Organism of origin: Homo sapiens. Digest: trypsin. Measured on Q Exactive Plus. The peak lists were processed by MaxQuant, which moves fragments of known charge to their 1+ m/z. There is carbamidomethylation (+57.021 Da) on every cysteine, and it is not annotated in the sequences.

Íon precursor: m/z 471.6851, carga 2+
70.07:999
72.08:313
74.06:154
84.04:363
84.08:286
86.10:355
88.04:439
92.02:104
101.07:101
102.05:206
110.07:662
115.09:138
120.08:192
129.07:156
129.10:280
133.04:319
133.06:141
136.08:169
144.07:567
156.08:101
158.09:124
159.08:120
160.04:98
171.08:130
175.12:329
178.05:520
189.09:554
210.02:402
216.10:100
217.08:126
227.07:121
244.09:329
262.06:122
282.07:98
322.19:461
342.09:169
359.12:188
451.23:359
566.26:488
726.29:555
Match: DTCDEFR
Est. probability: 99%
PTMs: only the fixed ones
Chemical formula: C37H55N11O16S
Calculated mass: 941.3549 Da
Precursor mass error: +0.8 ppm
Explained intensity: 41%
Backbone bonds with an ion: 5 of 6
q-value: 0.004
Source protein: Serine protease inhibitor Kazal-type 5 (SPINK5, Q9NQ38)
Protein positions: 772-778
Organism: Homo sapiens
Precursor neutral mass: 941.356 Da
Order not fixed by the main ion series: D1-T2
Peak labels:
| m/z | ion |
|---|---|
| 74.06 | T immonium |
| 84.04 | E-18 immonium |
| 88.04 | a1 |
| 102.05 | E immonium |
| 120.08 | F immonium |
| 133.04 | C(cam) immonium |
| 158.09 | y1-17 |
| 175.12 | y1 |
| 189.09 | a2 |
| 217.08 | b2 |
| 322.19 | y2 |
| 451.23 | y3 |
| 566.26 | y4 |
| 726.29 | y5 |